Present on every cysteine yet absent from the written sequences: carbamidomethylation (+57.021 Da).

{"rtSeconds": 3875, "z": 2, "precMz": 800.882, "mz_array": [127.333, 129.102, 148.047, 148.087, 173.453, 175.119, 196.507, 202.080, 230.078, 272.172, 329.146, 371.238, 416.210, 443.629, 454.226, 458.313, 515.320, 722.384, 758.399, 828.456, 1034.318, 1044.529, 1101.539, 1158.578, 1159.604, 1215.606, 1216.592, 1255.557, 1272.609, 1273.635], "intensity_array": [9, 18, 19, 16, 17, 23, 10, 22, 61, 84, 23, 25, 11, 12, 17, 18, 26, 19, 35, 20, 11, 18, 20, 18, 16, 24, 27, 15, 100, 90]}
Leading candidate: NDVGGGGSESQELVPR
Certainty: confident, 99%
Intensity explained: 53%
Backbone bonds with an ion: 10 of 15
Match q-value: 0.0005
Neutral mass: 1599.749 Da
Labelled peaks: y_13 (1272.609), y_2 (272.172), b_2 (230.078), y_3 (371.238), y_12 (1215.606), b_3 (329.146), y_1 (175.119), a_2 (202.080), y_7 (828.456), y_10 (1101.539), y_11 (1158.578), y_9 (1044.529)

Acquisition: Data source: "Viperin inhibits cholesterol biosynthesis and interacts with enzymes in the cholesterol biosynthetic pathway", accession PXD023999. The biological source of the sample is Homo sapiens. The study asks how the antiviral protein viperin affects cholesterol biosynthesis and which proteins it binds. FLAG-tagged viperin or empty vector was expressed in HEK293T cells, and anti-FLAG immunoprecipitates were analysed by label-free proteomics in triplicate to define the viperin interactome. Cleaved with trypsin. The spectra come from Orbitrap Fusion, and fragmentation was by HCD.